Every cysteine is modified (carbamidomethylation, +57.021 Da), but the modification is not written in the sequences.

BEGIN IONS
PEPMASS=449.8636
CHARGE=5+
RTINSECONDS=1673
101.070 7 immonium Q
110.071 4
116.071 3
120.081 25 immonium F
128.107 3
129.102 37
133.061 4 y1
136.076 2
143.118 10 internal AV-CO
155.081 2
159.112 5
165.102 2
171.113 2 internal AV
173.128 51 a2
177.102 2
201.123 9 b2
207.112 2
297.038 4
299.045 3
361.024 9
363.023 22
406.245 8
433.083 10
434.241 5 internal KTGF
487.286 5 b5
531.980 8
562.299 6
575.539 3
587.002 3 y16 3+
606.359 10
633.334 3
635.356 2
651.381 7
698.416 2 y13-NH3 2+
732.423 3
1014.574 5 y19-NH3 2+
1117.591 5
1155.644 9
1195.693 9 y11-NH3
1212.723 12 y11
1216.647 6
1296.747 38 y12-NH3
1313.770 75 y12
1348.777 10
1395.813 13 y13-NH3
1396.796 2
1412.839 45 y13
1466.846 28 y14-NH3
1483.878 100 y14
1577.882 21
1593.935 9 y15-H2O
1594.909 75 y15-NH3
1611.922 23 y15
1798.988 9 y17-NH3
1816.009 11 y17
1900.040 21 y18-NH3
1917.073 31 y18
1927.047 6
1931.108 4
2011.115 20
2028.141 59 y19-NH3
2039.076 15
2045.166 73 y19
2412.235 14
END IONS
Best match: SIKTGFQAVTGKRAQLRAKAN
How sure: confident, 99%
Monoisotopic mass: 2244.2815 Da | Error: +0.1 ppm | Source protein: Eukaryotic translation initiation factor 2 subunit 2 (EIF2S2, P20042) | Species: Homo sapiens

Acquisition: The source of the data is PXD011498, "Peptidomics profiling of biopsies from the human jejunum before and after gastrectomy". The sample material stems from Homo sapiens. Sample details: material: jejunum biopsy tissue; extract: peptides, guanidine HCl homogenate, acetonitrile precipitation, HLB solid phase extraction, reduced and alkylated. A protease was not used on the sample before the peptides were measured. The instrument was Q Exactive.